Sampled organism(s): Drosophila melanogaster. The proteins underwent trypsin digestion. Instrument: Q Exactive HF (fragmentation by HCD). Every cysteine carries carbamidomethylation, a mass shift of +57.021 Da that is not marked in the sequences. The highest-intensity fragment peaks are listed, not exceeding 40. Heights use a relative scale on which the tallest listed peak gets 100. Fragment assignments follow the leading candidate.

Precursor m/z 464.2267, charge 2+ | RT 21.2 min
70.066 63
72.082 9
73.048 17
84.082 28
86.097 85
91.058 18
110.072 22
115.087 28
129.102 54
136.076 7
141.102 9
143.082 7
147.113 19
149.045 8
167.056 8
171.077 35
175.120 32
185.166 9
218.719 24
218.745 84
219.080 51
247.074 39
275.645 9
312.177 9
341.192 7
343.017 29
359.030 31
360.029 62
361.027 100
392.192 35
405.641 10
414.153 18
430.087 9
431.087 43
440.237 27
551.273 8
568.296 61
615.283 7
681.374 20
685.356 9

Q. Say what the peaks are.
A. 86.097 = immonium L/I, 110.072 = immonium H, 175.120 = y1, 219.080 = a2, 247.074 = b2, 312.177 = y2, 341.192 = y5²⁺, 440.237 = y3, 551.273 = y4-NH3, 568.296 = y4, 681.374 = y5

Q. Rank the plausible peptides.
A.
  DMIQQHR | 0.99

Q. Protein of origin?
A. Lipid droplet-associated hydrolase (sturkopf, Q9W0H3), residues 299 to 305.